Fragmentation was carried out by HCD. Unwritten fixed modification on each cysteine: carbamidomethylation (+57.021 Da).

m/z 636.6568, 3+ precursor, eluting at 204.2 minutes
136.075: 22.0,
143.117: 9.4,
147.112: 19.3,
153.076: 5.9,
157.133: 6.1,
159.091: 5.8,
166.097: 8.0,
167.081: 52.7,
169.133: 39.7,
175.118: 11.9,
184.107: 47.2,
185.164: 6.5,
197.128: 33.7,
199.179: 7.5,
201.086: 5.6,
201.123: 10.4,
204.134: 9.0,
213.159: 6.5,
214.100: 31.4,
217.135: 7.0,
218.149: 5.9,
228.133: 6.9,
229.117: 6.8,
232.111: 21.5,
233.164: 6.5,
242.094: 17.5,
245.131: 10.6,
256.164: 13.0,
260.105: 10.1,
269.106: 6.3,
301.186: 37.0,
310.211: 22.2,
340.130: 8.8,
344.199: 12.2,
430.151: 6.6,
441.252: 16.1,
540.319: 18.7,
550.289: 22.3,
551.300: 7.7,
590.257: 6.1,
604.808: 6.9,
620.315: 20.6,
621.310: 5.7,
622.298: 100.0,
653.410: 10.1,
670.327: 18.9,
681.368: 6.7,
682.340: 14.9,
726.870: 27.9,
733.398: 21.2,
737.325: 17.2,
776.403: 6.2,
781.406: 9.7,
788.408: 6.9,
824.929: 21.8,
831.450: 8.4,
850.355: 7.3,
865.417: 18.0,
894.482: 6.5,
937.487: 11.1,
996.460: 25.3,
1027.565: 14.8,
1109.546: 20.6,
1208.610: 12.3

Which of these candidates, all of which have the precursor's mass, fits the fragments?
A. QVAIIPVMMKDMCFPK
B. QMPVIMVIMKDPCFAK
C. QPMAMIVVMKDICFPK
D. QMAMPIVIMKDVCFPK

QMPVIMVIMKDPCFAK, option B. Matching b and y ions: 2 for A, 14 for B, 2 for C and 3 for D.

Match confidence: confident
Ions assigned: 147.11 is y1, 201.12 is y2-NH3, 218.15 is y2, 232.11 is a2, 242.09 is b2-H2O, 260.11 is b2, 310.21 is internal PVI, 340.13 is b3-NH3, 344.20 is internal VIM, 441.25 is internal MPVI, 540.32 is internal PVIMV, 550.29 is y14+++, 551.30 is b5-H2O, 604.81 is y10++, 622.30 is y5, 670.33 is y11++, 682.34 is b6-H2O, 726.87 is y12++, 737.33 is y6, 776.40 is y13++, 781.41 is b7-H2O, 824.93 is y14++, 865.42 is y7, 894.48 is b8-H2O, 996.46 is y8, 1109.55 is y9, 1208.61 is y10